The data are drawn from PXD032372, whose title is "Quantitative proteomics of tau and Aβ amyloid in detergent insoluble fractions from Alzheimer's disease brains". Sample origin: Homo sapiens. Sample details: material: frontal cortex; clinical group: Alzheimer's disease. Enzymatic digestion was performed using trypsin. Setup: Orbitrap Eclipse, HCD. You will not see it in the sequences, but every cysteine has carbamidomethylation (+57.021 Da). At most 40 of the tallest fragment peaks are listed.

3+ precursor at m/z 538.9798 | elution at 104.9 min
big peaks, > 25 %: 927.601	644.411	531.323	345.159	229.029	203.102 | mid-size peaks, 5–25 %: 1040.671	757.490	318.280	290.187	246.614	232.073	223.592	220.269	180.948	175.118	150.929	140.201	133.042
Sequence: TECALLGLLLDLKR [probable]
PTMs: only the fixed ones; Elemental formula: C71H127N19O21S; Calculated monoisotopic mass: 1613.9175 Da; Mass error: +0.1 ppm; Matched intensity: 56%; Backbone bonds with an ion: 6 of 13; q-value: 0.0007; Protein: Plasma membrane calcium-transporting ATPase 1 (ATP2B1, P20020); Protein positions: 545-558; Measured neutral mass: 1613.918 Da; Residues the ladder does not order: T1-L5, G7-L8, D11-K13
Fragment assignments: 927.601 = y8+; 203.102 = a2+; 644.411 = y5+; 345.159 = int. CAL; 531.323 = y4+; 1040.671 = y9+; 175.118 = y1+; 757.490 = y6+; 232.073 = int. CA; 133.042 = immonium C(cam)